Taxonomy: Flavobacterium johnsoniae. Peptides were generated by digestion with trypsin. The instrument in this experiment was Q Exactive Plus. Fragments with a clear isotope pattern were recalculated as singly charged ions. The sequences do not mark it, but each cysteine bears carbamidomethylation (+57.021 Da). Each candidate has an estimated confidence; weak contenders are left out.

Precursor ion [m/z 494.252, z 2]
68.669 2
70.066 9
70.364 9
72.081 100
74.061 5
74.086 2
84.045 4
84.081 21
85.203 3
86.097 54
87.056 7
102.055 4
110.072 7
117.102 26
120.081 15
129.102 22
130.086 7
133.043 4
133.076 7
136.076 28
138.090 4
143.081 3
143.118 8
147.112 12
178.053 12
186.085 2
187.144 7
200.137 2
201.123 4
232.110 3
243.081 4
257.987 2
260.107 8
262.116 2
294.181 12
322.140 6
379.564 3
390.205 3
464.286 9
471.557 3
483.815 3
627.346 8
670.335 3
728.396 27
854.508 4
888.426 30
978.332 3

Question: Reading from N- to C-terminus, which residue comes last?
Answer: Lysine (K).

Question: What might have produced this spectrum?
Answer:
1) VCTYGLFK | 0.99

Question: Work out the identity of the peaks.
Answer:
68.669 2 ?
70.066 9 ?
70.364 9 ?
72.081 100 V immonium
74.061 5 T immonium
74.086 2 ?
84.045 4 ?
84.081 21 K-NH3 immonium
85.203 3 ?
86.097 54 L/I immonium
87.056 7 ?
102.055 4 ?
110.072 7 ?
117.102 26 ?
120.081 15 F immonium
129.102 22 y1-H2O+
130.086 7 y1-NH3+
133.043 4 C(cam) immonium
133.076 7 ?
136.076 28 Y immonium
138.090 4 ?
143.081 3 ?
143.118 8 ?
147.112 12 y1+
178.053 12 ?
186.085 2 ?
187.144 7 ?
200.137 2 ?
201.123 4 ?
232.110 3 a2+
243.081 4 ?
257.987 2 ?
260.107 8 b2+
262.116 2 ?
294.181 12 y2+
322.140 6 internal-TYG
379.564 3 ?
390.205 3 ?
464.286 9 y4+
471.557 3 ?
483.815 3 ?
627.346 8 y5+
670.335 3 ?
728.396 27 y6+
854.508 4 ?
888.426 30 y7+
978.332 3 ?

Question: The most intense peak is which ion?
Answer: The ion at m/z 72.081 is V immonium, corresponding to the immonium ion of valine.

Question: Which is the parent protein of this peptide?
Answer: Endonuclease/exonuclease/phosphatase (BKM63_08810, A0A1J7CN66), residues 136 to 143; it is shared, with other genes numbering 1.

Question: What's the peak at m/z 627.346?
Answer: m/z 627.346 corresponds to y5+, i.e. the last 5 residues (YGLFK), charge 1+.